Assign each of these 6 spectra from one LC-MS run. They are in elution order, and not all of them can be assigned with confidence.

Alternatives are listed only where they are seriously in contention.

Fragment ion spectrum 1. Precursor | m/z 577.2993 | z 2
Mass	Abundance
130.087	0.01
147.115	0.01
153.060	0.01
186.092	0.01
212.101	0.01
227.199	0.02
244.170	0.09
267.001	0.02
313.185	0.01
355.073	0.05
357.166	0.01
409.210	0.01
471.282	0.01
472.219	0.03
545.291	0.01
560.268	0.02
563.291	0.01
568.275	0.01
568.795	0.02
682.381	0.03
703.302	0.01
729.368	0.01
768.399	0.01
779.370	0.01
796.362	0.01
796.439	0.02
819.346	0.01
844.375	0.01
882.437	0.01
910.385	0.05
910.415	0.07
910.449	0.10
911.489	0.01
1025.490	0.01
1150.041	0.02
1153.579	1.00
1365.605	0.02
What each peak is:
- 910.449: b8
- 244.170: y2
- 472.219: b4
- 568.795: prec-NH3++
- 130.087: y1-NH3
- 147.115: y1
- 779.370: b7-NH3
Potential peptides: {"ARDEPNLNPK": "60%"}

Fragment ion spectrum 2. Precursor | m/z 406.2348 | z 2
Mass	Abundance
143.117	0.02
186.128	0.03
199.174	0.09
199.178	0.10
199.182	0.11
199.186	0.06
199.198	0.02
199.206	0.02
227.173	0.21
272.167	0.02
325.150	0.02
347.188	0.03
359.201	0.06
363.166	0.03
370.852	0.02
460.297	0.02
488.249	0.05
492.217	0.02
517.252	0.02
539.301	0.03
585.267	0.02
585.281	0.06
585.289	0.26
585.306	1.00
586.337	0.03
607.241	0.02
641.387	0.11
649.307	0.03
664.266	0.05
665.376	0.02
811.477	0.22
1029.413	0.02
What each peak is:
- 585.306: y5
- 227.173: b2
- 199.182: a2
- 359.201: y3
- 488.249: y4
- 272.167: y2
Potential peptides: {"LLPESPR": "20%", "LIPESPR": "20%", "ILPESPR": "20%"}
The I/L forms fit the peaks equally well.

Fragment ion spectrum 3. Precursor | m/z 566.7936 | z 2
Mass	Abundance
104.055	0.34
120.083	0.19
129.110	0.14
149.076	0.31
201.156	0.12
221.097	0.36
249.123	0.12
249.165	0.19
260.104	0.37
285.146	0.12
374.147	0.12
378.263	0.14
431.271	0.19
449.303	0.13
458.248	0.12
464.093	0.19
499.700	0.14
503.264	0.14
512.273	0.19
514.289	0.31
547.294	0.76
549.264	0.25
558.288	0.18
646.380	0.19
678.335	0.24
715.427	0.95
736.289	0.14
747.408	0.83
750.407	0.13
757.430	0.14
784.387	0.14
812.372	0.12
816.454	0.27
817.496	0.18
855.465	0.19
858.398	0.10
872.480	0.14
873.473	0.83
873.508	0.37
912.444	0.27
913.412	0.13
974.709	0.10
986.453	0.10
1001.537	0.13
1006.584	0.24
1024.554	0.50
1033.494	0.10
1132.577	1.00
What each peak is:
- 1132.577: prec
- 715.427: y6
- 873.473: y8
- 260.104: b2
- 104.055: M immonium
- 816.454: y7
- 855.465: y8-H2O
- 558.288: prec-NH3++
- 1001.537: y9
- 986.453: b9
Potential peptides: {"MQGTPIC[Carbamidomethyl]VVK": "55%"}

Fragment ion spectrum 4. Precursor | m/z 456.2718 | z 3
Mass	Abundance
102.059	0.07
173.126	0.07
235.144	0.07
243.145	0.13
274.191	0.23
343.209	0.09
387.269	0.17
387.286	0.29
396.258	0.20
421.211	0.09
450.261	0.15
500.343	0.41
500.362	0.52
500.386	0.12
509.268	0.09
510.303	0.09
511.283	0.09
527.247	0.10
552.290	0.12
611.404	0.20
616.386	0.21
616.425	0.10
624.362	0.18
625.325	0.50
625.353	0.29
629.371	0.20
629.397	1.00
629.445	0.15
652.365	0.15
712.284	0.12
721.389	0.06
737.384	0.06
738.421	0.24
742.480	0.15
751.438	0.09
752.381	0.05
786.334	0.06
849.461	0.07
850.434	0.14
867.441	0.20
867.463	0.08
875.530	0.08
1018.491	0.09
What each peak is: none
Potential peptides: no reliable match
Some peaks fit a peptide that may have been co-isolated: KAPVNNIELIVR [z=3] - y3 387.269, b4 396.258, b5 510.303, y5 629.397, y6 742.480

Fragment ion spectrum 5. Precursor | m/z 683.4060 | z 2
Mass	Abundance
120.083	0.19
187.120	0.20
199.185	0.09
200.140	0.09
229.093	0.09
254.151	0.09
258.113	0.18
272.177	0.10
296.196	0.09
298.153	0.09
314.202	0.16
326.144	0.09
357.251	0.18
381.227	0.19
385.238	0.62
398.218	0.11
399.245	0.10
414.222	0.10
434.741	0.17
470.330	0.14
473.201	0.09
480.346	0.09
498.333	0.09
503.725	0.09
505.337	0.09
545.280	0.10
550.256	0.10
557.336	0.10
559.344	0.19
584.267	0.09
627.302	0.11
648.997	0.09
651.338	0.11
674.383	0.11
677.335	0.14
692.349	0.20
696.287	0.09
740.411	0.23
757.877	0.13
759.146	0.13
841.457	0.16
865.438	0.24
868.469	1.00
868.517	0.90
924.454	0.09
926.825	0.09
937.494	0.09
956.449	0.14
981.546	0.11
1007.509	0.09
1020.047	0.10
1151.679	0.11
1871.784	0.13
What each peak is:
- 868.469: y8
- 385.238: b4
- 559.344: y5
- 434.741: y8++
- 314.202: b3
- 470.330: a5
- 674.383: y6
- 981.546: y9
- 1151.679: y11
- 296.196: b3-H2O
- 498.333: b5
Potential peptides: {"LTVAIPPDSALLR": "80%"}

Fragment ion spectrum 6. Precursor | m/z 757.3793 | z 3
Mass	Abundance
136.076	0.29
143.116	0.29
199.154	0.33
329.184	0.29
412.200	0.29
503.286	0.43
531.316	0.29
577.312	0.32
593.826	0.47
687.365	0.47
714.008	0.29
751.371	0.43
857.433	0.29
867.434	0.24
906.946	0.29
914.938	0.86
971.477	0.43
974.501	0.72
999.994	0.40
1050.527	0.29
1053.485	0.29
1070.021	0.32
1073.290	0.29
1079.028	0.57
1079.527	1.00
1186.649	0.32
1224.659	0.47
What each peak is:
- 1079.527: y21++ M+1
- 914.938: y17++
- 1079.028: y21++
- 503.286: y5
- 751.371: prec-H2O+++
- 971.477: y18++
- 999.994: y19++
- 1070.021: y21-H2O++
- 143.116: a2
- 329.184: b4
- 857.433: y16++
- 1050.527: y20++
Potential peptides: {"LGTGLDDLNFHIGDDALALDGK": "90%"}
Formula: C99H156N26O35 | Bonds covered: 7 of 21 | Residues whose order the peaks leave open: D7-L17, A18-K22

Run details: Organism of origin: Opisthorchis viverrini. For digestion, trypsin was used. Measured on TripleTOF 6600.